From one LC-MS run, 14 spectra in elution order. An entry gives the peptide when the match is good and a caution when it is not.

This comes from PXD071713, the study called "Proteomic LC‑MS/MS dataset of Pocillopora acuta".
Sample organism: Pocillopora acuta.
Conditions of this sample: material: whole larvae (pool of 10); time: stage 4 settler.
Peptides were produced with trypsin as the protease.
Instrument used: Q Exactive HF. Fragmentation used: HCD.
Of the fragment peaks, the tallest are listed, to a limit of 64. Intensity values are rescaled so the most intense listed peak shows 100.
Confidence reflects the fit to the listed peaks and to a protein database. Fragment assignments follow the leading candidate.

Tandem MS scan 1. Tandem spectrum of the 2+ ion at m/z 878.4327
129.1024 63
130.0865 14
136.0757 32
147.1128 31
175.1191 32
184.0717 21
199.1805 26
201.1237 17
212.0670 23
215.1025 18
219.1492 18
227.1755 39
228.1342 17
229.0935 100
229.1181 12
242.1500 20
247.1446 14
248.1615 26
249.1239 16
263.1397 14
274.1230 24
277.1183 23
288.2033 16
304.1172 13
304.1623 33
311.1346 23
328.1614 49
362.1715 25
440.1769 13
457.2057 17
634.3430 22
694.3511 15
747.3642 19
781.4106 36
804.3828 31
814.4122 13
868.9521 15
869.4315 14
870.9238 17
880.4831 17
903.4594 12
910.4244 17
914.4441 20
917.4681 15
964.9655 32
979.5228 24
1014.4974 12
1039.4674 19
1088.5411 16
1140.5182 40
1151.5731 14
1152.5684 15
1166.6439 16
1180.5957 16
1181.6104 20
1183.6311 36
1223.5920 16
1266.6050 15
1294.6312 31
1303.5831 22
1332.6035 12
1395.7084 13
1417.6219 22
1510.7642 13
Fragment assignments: 175.1191 (y1), 362.1715 (b3), 979.5228 (y9), 219.1492 (a2), 288.2033 (y2), 1266.6050 (y12), 1152.5684 (y11 13C), 247.1446 (b2), 1151.5731 (y11), 869.4315 (precursor-18^2)
Call: VFDKDGN[+0.9840]GFISASELR
P(correct): 80%

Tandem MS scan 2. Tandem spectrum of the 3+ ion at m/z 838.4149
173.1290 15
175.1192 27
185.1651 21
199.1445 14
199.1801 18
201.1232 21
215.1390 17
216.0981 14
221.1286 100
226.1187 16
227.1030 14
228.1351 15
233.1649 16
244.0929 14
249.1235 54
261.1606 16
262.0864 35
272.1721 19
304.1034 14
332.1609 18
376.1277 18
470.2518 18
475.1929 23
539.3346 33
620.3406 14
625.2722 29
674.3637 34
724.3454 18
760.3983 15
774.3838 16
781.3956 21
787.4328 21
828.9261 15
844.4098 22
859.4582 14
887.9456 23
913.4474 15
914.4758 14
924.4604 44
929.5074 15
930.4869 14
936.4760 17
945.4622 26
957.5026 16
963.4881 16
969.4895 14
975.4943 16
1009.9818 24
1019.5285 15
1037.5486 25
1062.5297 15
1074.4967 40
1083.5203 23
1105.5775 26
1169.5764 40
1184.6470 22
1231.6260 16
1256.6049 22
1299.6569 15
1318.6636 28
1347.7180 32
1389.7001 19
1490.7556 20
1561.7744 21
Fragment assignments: 1169.5764 (y11), 262.0864 (b2), 175.1192 (y1), 1105.5775 (y11-64), 475.1929 (b4), 844.4098 (y8), 1256.6049 (y12), 376.1277 (b3), 470.2518 (y4), 957.5026 (y9), 913.4474 (y17^2), 1019.5285 (y19^2)
Call: TC[+57.0215]NVLVALEQQSPDIAM[+15.9949]GVHTGR at M+1
P(correct): 90%

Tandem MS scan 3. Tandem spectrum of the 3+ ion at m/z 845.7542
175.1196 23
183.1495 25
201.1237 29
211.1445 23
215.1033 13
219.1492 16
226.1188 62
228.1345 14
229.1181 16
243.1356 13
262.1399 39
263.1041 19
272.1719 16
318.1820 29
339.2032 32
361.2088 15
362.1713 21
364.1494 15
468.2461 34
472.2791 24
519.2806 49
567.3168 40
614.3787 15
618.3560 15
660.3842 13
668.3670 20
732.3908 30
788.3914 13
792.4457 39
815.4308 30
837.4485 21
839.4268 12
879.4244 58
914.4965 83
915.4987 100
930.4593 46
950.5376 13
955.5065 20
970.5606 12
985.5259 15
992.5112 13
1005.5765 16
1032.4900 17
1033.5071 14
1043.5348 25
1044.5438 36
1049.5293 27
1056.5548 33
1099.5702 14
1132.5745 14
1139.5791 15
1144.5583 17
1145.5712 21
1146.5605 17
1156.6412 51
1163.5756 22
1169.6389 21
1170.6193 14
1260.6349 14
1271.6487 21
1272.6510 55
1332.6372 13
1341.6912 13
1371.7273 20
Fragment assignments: 879.4244 (y8), 519.2806 (y5), 567.3168 (internal PQIEV), 262.1399 (y2), 468.2461 (internal PQIE), 339.2032 (internal PQI), 732.3908 (y7), 815.4308 (y8-64), 1049.5293 (y10), 1163.5756 (y11), 1145.5712 (y11-18), 362.1713 (internal FDV), 668.3670 (internal PQIEVT), 1146.5605 (y11-17), 364.1494 (internal TFD), 361.2088 (y3), 618.3560 (y6), 1170.6193 (y12-64), 1099.5702 (y11-64), 992.5112 (y9), 839.4268 (precursor-18^3)
Call: GVPQIEVTFDVDANGIM[+15.9949]NVSAVDK at M+1
P(correct): 90%

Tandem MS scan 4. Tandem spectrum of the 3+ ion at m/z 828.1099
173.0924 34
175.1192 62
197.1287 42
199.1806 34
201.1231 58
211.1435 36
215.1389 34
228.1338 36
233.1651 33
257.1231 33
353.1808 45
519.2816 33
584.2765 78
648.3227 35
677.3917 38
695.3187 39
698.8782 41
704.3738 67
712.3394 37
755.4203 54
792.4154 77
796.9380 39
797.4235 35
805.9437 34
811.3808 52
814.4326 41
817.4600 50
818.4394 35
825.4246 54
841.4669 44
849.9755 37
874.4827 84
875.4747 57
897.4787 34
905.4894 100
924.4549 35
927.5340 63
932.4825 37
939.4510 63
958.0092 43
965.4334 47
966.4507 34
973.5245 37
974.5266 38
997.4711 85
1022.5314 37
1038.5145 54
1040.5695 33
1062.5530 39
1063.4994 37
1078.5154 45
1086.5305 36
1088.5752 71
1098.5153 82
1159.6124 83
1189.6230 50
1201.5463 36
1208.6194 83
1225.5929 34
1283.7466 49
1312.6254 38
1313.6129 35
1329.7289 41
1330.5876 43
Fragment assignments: 874.4827 (b8), 1159.6124 (b11), 1208.6194 (y10), 1088.5752 (b10), 704.3738 (b6), 1038.5145 (y8), 811.3808 (y6), 817.4600 (b7), 1329.7289 (b13), 648.3227 (y5), 519.2816 (y4)
Call: RGTELFLGVDALGLNIYEKEDK at M+2
P(correct): 99%

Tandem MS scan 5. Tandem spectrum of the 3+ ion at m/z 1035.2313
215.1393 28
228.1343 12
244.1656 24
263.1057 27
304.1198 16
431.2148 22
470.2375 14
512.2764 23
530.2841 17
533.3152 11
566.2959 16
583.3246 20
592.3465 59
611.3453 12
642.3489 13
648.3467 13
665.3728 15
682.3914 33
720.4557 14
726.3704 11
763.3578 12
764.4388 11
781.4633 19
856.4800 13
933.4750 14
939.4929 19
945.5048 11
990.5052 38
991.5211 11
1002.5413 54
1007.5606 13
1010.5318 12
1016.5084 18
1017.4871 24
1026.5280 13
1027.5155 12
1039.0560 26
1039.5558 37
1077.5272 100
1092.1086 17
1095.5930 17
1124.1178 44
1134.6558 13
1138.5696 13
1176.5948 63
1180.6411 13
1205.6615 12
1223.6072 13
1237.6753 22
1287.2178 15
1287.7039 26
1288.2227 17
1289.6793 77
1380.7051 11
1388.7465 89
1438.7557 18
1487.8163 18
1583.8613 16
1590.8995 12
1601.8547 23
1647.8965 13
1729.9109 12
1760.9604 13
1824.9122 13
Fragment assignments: 592.3465 (y5), 1124.1178 (y22^2), 1039.5558 (y20^2 13C), 215.1393 (b2), 1039.0560 (y20^2), 512.2764 (b5-18), 431.2148 (b4), 1237.6753 (y24^2), 1438.7557 (b15-17), 530.2841 (b5), 1092.1086 (y22-64^2), 1095.5930 (y21^2), 1287.2178 (y25^2), 1180.6411 (y23^2), 1134.6558 (y10), 856.4800 (b8), 1590.8995 (y14), 611.3453 (b6-18), 228.1343 (internal GIG), 726.3704 (b7-17)
Call: TITDVVNIGIGGSDLGPLM[+15.9949]VTEALKPYGKK at M+1
P(correct): 85%

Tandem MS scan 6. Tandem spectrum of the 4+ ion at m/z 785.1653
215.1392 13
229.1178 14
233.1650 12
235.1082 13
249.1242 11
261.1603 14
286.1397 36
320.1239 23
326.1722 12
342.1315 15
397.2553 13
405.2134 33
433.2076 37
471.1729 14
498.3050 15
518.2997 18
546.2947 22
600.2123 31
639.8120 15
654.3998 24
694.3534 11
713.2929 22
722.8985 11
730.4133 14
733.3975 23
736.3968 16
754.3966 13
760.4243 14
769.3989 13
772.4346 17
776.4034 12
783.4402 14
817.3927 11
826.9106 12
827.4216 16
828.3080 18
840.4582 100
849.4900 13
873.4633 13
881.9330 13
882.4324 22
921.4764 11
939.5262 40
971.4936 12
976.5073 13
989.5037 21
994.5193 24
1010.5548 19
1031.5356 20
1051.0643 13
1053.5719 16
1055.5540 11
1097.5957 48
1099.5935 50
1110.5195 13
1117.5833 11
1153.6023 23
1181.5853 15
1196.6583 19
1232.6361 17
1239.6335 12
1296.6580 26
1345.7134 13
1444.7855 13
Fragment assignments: 840.4582 (y8), 1097.5957 (y11), 939.5262 (y9), 433.2076 (b4), 286.1397 (b3), 405.2134 (a4), 654.3998 (y6), 320.1239 (internal GDF), 1153.6023 (y23^2), 546.2947 (b5), 989.5037 (y29^3), 1031.5356 (y21^2), 1196.6583 (y12), 1010.5548 (y10), 518.2997 (a5), 498.3050 (y4), 783.4402 (y7), 760.4243 (b7), 261.1603 (internal FI), 215.1392 (internal LT), 397.2553 (y3), 769.3989 (y23^3), 233.1650 (internal FI-28), 1239.6335 (y25^2)
Call: IGDFILTAPM[+15.9949]VLGHESSGVVSAVGEGVTHLK at M+1
P(correct): 95%

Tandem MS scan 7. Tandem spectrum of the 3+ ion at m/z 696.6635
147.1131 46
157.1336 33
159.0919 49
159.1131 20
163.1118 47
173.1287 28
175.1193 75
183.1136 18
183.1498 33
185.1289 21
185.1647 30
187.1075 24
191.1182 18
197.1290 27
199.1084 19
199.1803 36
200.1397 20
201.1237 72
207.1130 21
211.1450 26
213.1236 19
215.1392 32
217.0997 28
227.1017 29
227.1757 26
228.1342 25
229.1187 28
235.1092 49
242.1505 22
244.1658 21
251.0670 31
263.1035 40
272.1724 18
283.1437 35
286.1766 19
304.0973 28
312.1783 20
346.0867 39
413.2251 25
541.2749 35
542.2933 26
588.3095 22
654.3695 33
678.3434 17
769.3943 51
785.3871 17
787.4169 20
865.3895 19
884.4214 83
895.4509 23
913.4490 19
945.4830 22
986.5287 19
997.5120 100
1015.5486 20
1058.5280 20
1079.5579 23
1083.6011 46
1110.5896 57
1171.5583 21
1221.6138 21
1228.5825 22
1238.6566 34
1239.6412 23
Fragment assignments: 997.5120 (y8), 884.4214 (y7), 175.1193 (y1), 1110.5896 (y9), 769.3943 (y6), 235.1092 (a2), 263.1035 (b2), 346.0867 (internal DDD), 1238.6566 (y10), 654.3695 (y5), 413.2251 (y3), 1221.6138 (y10-17), 207.1130 (y3^2), 312.1783 (y2)
Call: FDDDDLQQLLDDIQTHR at M+1
P(correct): 99%

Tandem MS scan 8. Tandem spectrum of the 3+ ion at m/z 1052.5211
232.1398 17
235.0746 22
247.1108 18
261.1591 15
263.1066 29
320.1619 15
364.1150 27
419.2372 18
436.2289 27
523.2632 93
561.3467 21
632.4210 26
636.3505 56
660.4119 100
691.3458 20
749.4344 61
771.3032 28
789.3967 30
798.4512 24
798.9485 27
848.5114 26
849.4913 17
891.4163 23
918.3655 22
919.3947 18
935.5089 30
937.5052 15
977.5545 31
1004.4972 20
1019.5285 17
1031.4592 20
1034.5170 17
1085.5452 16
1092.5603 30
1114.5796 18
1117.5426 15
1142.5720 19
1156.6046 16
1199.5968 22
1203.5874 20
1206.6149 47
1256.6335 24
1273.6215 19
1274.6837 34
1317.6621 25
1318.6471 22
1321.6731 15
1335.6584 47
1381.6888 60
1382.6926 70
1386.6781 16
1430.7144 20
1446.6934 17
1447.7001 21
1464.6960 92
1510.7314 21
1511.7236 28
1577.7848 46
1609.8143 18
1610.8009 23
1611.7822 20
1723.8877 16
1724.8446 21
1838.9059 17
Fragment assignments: 660.4119 (b6), 523.2632 (y5), 1464.6960 (y13), 749.4344 (y7), 636.3505 (y6), 1335.6584 (y12), 1206.6149 (y11), 1577.7848 (b14), 977.5545 (y9), 1092.5603 (y10), 789.3967 (b14^2), 436.2289 (y4), 848.5114 (y8), 1317.6621 (y12-18), 1318.6471 (y12-17), 1447.7001 (y13-18 13C), 1724.8446 (y15), 561.3467 (b5), 1203.5874 (b11), 1430.7144 (b13), 1446.6934 (y13-18), 232.1398 (y2), 1838.9059 (y16), 320.1619 (internal TAF), 261.1591 (internal FI)
Call: KITAFVPNDGC[+57.0215]LNFIEENDEVLISGFGR at M+1
P(correct): 99%

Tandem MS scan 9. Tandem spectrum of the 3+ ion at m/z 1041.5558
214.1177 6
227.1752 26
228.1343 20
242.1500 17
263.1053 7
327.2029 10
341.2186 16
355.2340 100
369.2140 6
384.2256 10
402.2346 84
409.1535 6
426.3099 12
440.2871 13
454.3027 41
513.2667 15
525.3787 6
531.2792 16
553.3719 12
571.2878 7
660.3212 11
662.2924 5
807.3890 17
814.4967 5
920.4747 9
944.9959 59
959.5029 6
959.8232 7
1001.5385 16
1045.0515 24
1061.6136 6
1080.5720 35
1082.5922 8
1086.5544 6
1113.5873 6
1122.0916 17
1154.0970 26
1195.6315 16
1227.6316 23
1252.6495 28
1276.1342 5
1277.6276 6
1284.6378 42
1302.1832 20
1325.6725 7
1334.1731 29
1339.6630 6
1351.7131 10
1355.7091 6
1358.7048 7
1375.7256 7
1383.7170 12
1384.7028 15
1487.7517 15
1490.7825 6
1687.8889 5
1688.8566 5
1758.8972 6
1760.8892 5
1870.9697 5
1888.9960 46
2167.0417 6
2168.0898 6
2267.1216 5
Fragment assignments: 355.2340 (b3), 402.2346 (y4), 944.9959 (y17^2), 1888.9960 (y17), 1284.6378 (y23^2), 454.3027 (b4), 1080.5720 (y20^2), 1334.1731 (y24^2), 1252.6495 (y23-64^2), 1154.0970 (y21^2), 227.1752 (b2), 1045.0515 (y19^2), 1227.6316 (y22^2), 228.1343 (internal QV), 1302.1832 (y24-64^2), 242.1500 (internal LQ), 1122.0916 (y21-64^2), 807.3890 (y7), 531.2792 (y5), 341.2186 (internal LQV), 1195.6315 (y22-64^2), 1001.5385 (y18^2), 513.2667 (y5-18), 440.2871 (internal LQVV), 1383.7170 (y25^2), 553.3719 (b5), 426.3099 (a4), 660.3212 (y6), 384.2256 (y4-18), 327.2029 (internal QVV), 1351.7131 (b24-17^2), 920.4747 (y8), 1325.6725 (y24-17^2), 409.1535 (internal NFM[+15.9949]), 369.2140 (internal ASLP), 525.3787 (a5), 214.1177 (internal VN), 1276.1342 (y23-17^2), 1870.9697 (y17-18)
Call: LLQVVNFM[+15.9949]ASLPATERPFGIIFEEPTGK at M+2
P(correct): 99%

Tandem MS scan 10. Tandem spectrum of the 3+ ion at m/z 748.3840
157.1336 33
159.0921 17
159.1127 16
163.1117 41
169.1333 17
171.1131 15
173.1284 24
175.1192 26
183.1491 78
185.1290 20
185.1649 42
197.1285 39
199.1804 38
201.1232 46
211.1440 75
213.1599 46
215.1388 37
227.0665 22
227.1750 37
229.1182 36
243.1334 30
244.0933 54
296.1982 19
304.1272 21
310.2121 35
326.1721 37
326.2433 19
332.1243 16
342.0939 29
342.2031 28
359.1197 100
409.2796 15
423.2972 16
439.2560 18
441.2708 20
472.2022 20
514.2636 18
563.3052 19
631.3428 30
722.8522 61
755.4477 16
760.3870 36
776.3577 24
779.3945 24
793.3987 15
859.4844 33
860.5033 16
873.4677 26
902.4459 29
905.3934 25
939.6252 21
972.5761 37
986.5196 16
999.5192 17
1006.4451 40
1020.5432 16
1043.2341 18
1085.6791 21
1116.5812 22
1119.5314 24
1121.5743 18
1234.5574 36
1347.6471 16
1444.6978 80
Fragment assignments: 359.1197 (b3), 1444.6978 (y12), 722.8522 (y12^2), 244.0933 (b2), 1006.4451 (y8), 326.1721 (internal PLD), 1234.5574 (y10), 310.2121 (internal VLP), 342.0939 (b3-17), 342.2031 (internal DIL), 905.3934 (y7), 1119.5314 (y9), 779.3945 (y13^2), 776.3577 (y6), 227.0665 (b2-17), 472.2022 (b4), 441.2708 (internal DILV), 326.2433 (internal ILV), 514.2636 (y4), 439.2560 (internal LPLD), 999.5192 (y17^2), 423.2972 (internal LVLP), 1347.6471 (y11)
Call: DQDILVLPLDLTEFDTHEK at M+2
P(correct): 95%

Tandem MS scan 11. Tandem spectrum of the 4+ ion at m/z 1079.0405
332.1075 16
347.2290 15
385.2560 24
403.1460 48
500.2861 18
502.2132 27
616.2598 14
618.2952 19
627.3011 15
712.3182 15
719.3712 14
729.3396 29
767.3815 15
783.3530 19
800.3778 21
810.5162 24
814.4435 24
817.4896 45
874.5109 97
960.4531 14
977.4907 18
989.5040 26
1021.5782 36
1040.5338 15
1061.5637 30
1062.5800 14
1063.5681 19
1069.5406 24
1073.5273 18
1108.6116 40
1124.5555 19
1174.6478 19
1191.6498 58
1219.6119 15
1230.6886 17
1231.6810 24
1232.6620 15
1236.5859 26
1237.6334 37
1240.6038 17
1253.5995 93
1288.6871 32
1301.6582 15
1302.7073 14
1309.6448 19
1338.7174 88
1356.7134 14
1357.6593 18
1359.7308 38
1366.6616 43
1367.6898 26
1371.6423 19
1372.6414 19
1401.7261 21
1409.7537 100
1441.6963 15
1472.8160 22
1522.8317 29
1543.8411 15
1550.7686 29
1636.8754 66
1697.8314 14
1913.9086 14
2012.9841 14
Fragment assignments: 874.5109 (y8), 1253.5995 (b10), 817.4896 (y7), 1108.6116 (y10), 1021.5782 (y9), 1550.7686 (b13), 1236.5859 (b10-17), 810.5162 (y8-64), 618.2952 (b10-18^2), 1309.6448 (b22^2), 1124.5555 (b9), 977.4907 (b8), 1357.6593 (y35^3), 627.3011 (b10^2), 347.2290 (y3), 767.3815 (y20^3), 1913.9086 (b16), 1697.8314 (b14), 960.4531 (b8-17), 2012.9841 (b17)
Call: QLDRPGYFFEPTVFTDVKDNTFLSQEESFGPIM[+15.9949]IISK at M+1
P(correct): 70%
Close rivals: QLDRPGYFFEPTVFTDVKDN[+0.9840]TFLSQEESFGPIM[+15.9949]IISK (15%)

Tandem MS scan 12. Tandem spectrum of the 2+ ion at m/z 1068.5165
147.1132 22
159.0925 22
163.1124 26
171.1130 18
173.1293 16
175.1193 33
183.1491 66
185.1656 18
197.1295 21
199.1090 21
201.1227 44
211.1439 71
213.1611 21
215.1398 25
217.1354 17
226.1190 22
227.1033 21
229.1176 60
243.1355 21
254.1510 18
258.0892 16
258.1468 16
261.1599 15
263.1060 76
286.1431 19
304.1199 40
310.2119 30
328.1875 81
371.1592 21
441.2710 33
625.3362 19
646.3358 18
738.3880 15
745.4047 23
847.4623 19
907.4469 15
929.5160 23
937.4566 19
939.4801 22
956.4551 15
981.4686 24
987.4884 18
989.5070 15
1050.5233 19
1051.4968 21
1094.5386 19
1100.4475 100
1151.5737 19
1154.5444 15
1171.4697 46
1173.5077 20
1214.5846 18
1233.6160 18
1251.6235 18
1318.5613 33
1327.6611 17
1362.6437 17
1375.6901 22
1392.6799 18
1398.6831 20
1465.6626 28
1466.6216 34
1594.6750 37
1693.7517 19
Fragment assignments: 1100.4475 (y8), 328.1875 (b3), 229.1176 (b2), 1171.4697 (y9), 201.1227 (a2), 1594.6750 (y12), 1318.5613 (y10), 175.1193 (y1), 441.2710 (b4), 159.0925 (immonium W), 1693.7517 (y13)
Call: DLVLVEFFAPWC[+57.0215]GHC[+57.0215]QR at M+2
P(correct): 90%

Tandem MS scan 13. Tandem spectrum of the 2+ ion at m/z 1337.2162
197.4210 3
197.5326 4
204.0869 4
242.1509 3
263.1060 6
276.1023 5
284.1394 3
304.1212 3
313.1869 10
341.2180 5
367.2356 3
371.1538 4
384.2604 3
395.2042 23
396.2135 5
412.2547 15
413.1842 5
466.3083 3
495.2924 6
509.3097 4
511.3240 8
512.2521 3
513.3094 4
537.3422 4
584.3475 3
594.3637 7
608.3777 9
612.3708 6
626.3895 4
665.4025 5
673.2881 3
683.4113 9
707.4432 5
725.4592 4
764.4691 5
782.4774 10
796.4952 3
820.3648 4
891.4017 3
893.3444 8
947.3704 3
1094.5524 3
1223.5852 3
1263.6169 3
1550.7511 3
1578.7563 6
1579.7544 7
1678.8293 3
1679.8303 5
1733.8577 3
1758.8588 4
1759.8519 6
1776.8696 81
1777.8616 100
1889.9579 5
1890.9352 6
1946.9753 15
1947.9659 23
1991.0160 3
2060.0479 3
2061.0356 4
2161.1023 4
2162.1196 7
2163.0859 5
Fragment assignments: 1777.8616 (y16 13C), 1776.8696 (y16), 395.2042 (y3), 1947.9659 (y18 13C), 412.2547 (b5), 1946.9753 (y18), 782.4774 (b9), 313.1869 (internal VAAA), 511.3240 (b6), 2162.1196 (y20 13C), 1579.7544 (y14 13C), 594.3637 (b7-18), 1578.7563 (y14), 612.3708 (b7), 1759.8519 (y16-17), 707.4432 (b8-18), 341.2180 (b4), 764.4691 (b9-18), 1679.8303 (y15), 1889.9579 (y17), 2161.1023 (y20), 1758.8588 (y16-18), 2061.0356 (y19 13C), 725.4592 (b8), 820.3648 (y6), 1263.6169 (y11), 891.4017 (y7), 384.2604 (a5), 242.1509 (internal VAA), 673.2881 (y5), 2060.0479 (y19)
Call: VVAAAVTLGIPTPAFSTALAFYDGYR at M+2
P(correct): 99%

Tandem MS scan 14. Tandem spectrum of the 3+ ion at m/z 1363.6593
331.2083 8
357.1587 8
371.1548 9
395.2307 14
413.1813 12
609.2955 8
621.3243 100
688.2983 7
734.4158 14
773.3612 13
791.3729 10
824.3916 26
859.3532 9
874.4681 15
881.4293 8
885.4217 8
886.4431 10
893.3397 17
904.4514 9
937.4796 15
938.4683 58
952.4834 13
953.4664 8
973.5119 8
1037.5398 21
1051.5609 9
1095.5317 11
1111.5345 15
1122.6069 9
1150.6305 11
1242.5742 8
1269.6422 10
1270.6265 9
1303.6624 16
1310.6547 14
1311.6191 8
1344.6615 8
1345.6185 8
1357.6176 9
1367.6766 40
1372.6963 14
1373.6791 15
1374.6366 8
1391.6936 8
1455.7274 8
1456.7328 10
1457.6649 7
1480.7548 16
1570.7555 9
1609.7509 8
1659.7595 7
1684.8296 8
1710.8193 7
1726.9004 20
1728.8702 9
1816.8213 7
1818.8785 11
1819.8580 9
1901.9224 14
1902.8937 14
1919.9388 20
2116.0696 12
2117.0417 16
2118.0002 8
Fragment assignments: 621.3243 (y5), 938.4683 (y8), 1367.6766 (y12), 1037.5398 (y9), 1919.9388 (b17), 1480.7548 (y13), 874.4681 (y8-64), 1372.6963 (b12), 395.2307 (y3), 1310.6547 (y11), 734.4158 (y6), 1901.9224 (b17-18), 773.3612 (b7-18), 2116.0696 (b19), 1150.6305 (y10), 1818.8785 (b16), 791.3729 (b7), 886.4431 (b8-18), 904.4514 (b8), 357.1587 (internal PVC[+57.0215]), 881.4293 (y7), 688.2983 (internal PVC[+57.0215]TTE), 1710.8193 (y15)
Call: FIEGSWAILFAHPADYTPVC[+57.0215]TTELGC[+57.0215]LVGM[+15.9949]IPEFTK at M+2
P(correct): 90%